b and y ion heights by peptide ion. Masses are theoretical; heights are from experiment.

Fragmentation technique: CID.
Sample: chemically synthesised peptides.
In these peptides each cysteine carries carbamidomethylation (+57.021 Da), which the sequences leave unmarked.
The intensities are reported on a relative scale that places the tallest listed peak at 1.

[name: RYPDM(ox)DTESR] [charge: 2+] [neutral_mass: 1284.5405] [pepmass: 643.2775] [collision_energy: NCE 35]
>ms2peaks
262.151 → 0.590 <y2>
320.172 → 0.070 <b2>
435.169 → 0.020 <y7++>
448.184 → 0.020 <b7++>
492.241 → 0.870 <y4>
532.251 → 1.000 <b4>
565.227 → 0.030 <y9++>
607.268 → 0.030 <y5>
679.287 → 0.010 <b5>
754.304 → 0.700 <y6>
794.314 → 0.580 <b6>
869.331 → 0.020 <y7>
895.361 → 0.020 <b7>
966.383 → 0.090 <y8>
1024.404 → 0.510 <b8>
1111.436 → 0.060 <b9>
1129.447 → 0.110 <y9>
$$$$

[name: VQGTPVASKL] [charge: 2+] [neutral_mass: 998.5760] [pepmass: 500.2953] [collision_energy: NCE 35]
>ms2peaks
228.134 → 0.290 <b2>
260.197 → 0.070 <y2>
285.156 → 0.040 <b3>
307.697 → 0.010 <y6++>
347.229 → 0.070 <y3>
358.221 → 0.020 <y7++>
386.203 → 0.170 <b4>
386.732 → 0.320 <y8++>
418.266 → 0.090 <y4>
434.748 → 0.260 <b9++>
450.761 → 0.190 <y9++>
483.256 → 0.490 <b5>
517.334 → 0.040 <y5>
582.325 → 0.060 <b6>
614.387 → 0.320 <y6>
653.362 → 0.030 <b7>
715.435 → 0.040 <y7>
740.394 → 0.060 <b8>
772.456 → 1.000 <y8>
868.489 → 0.080 <b9>
900.515 → 0.020 <y9>
$$$$

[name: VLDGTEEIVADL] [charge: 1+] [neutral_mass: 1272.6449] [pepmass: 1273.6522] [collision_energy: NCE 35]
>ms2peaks
530.318 → 0.030 <y5>
615.298 → 0.020 <b6>
659.361 → 0.010 <y6>
744.341 → 0.240 <b7>
788.404 → 0.010 <y7>
857.425 → 0.730 <b8>
946.473 → 0.010 <y9>
956.494 → 0.820 <b9>
1027.531 → 0.760 <b10>
1061.500 → 0.030 <y10>
1142.558 → 1.000 <b11>
$$$$

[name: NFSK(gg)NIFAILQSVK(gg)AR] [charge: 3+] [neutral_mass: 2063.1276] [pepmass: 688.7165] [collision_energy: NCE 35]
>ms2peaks
246.156 → 0.160 <y2>
262.119 → 0.100 <b2>
294.185 → 0.020 <y4++>
296.148 → 0.020 <b4++>
337.701 → 0.020 <y5++>
349.151 → 0.020 <b3>
353.169 → 0.010 <b5++>
401.730 → 0.050 <y6++>
409.711 → 0.010 <b6++>
458.272 → 0.140 <y7++>
483.246 → 0.010 <b7++>
488.294 → 0.450 <y3>
514.814 → 0.050 <y8++>
518.764 → 0.130 <b8++>
550.333 → 0.060 <y9++>
575.306 → 0.350 <b9++>
587.362 → 0.500 <y4>
591.289 → 0.050 <b4>
623.867 → 1.000 <y10++>
631.848 → 0.340 <b10++>
674.394 → 0.820 <y5>
680.409 → 0.190 <y11++>
695.878 → 0.030 <b11++>
705.331 → 0.060 <b5>
737.430 → 0.060 <y12++>
739.394 → 0.150 <b12++>
788.928 → 0.050 <b13++>
802.453 → 0.780 <y6>
818.416 → 0.160 <b6>
858.499 → 0.110 <y13++>
902.015 → 0.350 <y14++>
909.997 → 0.210 <b14++>
915.537 → 0.250 <y7>
945.515 → 0.240 <b15++>
965.484 → 0.070 <b7>
975.550 → 0.040 <y15++>
1028.621 → 0.060 <y8>
1036.521 → 0.210 <b8>
1099.658 → 0.040 <y9>
1149.605 → 0.210 <b9>
1246.727 → 0.010 <y10>
1262.689 → 0.050 <b10>
1390.748 → 0.010 <b11>
$$$$

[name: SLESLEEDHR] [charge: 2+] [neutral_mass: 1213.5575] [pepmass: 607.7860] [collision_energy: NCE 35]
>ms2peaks
175.119 → 0.088 <y1>
201.123 → 0.193 <b2>
312.178 → 0.544 <y2>
330.166 → 0.123 <b3>
343.149 → 0.018 <y5++>
399.691 → 0.175 <y6++>
417.198 → 0.105 <b4>
427.205 → 0.158 <y3>
443.207 → 0.316 <y7++>
507.728 → 0.895 <y8++>
520.730 → 0.018 <b9++>
530.282 → 0.088 <b5>
556.247 → 0.562 <y4>
564.270 → 0.211 <y9++>
659.325 → 0.070 <b6>
685.290 → 1.000 <y5>
788.367 → 0.053 <b7>
798.374 → 0.404 <y6>
885.406 → 0.860 <y7>
903.394 → 0.105 <b8>
1014.449 → 0.526 <y8>
1040.453 → 0.123 <b9>
$$$$

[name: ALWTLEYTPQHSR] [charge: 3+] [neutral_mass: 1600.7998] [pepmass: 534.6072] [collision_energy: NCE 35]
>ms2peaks
185.128 → 0.050 <b2>
312.664 → 0.020 <y5++>
363.188 → 0.030 <y6++>
371.208 → 0.030 <b3>
444.720 → 0.040 <y7++>
472.255 → 0.030 <b4>
509.241 → 0.080 <y8++>
565.783 → 0.070 <y9++>
585.340 → 0.020 <b5>
616.307 → 0.130 <y10++>
709.347 → 1.000 <y11++>
714.382 → 0.010 <b6>
$$$$

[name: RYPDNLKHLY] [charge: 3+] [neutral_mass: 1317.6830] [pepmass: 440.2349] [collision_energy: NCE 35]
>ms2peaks
182.081 → 0.240 <y1>
266.629 → 0.010 <b4++>
295.165 → 0.210 <y2>
320.172 → 0.060 <b2>
337.205 → 0.040 <y5++>
380.193 → 0.040 <b6++>
394.227 → 0.280 <y6++>
432.224 → 0.060 <y3>
500.267 → 0.010 <y8++>
512.770 → 0.300 <b8++>
532.251 → 0.350 <b4>
560.319 → 0.230 <y4>
569.312 → 1.000 <b9++>
581.798 → 0.010 <y9++>
646.294 → 0.100 <b5>
673.403 → 0.030 <y5>
759.378 → 0.030 <b6>
887.473 → 0.090 <b7>
$$$$

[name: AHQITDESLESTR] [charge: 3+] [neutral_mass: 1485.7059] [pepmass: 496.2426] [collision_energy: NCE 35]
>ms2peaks
169.085 → 0.014 <b3++>
175.119 → 0.135 <y1>
209.103 → 0.122 <b2>
246.624 → 0.054 <y4++>
276.167 → 0.149 <y2>
303.166 → 0.230 <y5++>
333.664 → 0.041 <b6++>
337.162 → 0.027 <b3>
346.682 → 0.284 <y6++>
363.199 → 1.000 <y3>
398.185 → 0.243 <b7++>
411.204 → 0.081 <y7++>
441.701 → 0.473 <b8++>
450.246 → 0.108 <b4>
468.717 → 0.135 <y8++>
492.241 → 0.351 <y4>
519.241 → 0.027 <y9++>
551.294 → 0.095 <b5>
562.765 → 0.676 <b10++>
575.783 → 0.014 <y10++>
605.325 → 0.216 <y5>
606.281 → 0.297 <b11++>
656.804 → 0.095 <b12++>
666.321 → 0.122 <b6>
692.357 → 0.162 <y6>
795.363 → 0.135 <b7>
821.400 → 0.041 <y7>
882.395 → 0.162 <b8>
995.479 → 0.014 <b9>
$$$$

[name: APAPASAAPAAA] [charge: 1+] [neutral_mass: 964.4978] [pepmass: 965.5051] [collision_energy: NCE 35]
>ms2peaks
400.219 → 0.090 <y5>
408.224 → 0.010 <b5>
471.256 → 0.030 <y6>
495.256 → 0.110 <b6>
566.293 → 0.490 <b7>
637.330 → 0.210 <b8>
726.378 → 1.000 <y9>
734.383 → 0.100 <b9>
797.415 → 0.280 <y10>
805.420 → 0.350 <b10>
876.457 → 0.590 <b11>
894.468 → 0.050 <y11>
$$$$

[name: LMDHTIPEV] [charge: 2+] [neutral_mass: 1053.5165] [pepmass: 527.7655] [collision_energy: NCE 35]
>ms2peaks
245.132 → 0.010 <b2>
247.129 → 0.040 <y2>
344.182 → 0.910 <y3>
348.190 → 0.040 <y6++>
404.705 → 0.040 <b7++>
457.266 → 0.010 <y4>
469.226 → 0.600 <b8++>
471.223 → 0.350 <y8++>
497.218 → 0.030 <b4>
598.265 → 0.020 <b5>
695.372 → 0.030 <y6>
711.349 → 1.000 <b6>
808.402 → 0.360 <b7>
810.399 → 0.080 <y7>
937.445 → 0.220 <b8>
$$$$

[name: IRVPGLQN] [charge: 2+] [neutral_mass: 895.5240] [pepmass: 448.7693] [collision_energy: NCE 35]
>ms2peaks
133.061 → 0.143 <y1>
261.119 → 0.143 <y2>
262.171 → 0.012 <b5++>
270.192 → 0.131 <b2>
318.713 → 0.143 <b6++>
369.261 → 0.929 <b3>
374.203 → 0.179 <y3>
382.742 → 0.988 <b7++>
392.227 → 0.095 <y7++>
431.225 → 0.214 <y4>
466.314 → 0.048 <b4>
523.335 → 0.048 <b5>
528.278 → 0.750 <y5>
627.346 → 0.167 <y6>
636.419 → 0.536 <b6>
764.478 → 1.000 <b7>
$$$$

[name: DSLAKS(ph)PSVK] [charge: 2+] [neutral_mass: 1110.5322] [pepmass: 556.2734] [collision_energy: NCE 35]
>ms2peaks
203.066 → 0.040 <b2>
246.181 → 0.060 <y2>
299.136 → 0.040 <y5++>
316.150 → 0.140 <b3>
333.213 → 0.030 <y3>
341.644 → 0.020 <b6++>
363.183 → 0.020 <y6++>
387.187 → 0.200 <b4>
398.702 → 0.100 <y7++>
430.266 → 1.000 <y4>
455.244 → 0.320 <y8++>
483.221 → 0.020 <b9++>
498.760 → 0.830 <y9++>
515.282 → 0.070 <b5>
597.264 → 0.130 <y5>
682.281 → 0.180 <b6>
725.359 → 0.270 <y6>
779.333 → 0.020 <b7>
796.396 → 0.360 <y7>
866.366 → 0.020 <b8>
909.481 → 0.040 <y8>
965.434 → 0.050 <b9>
$$$$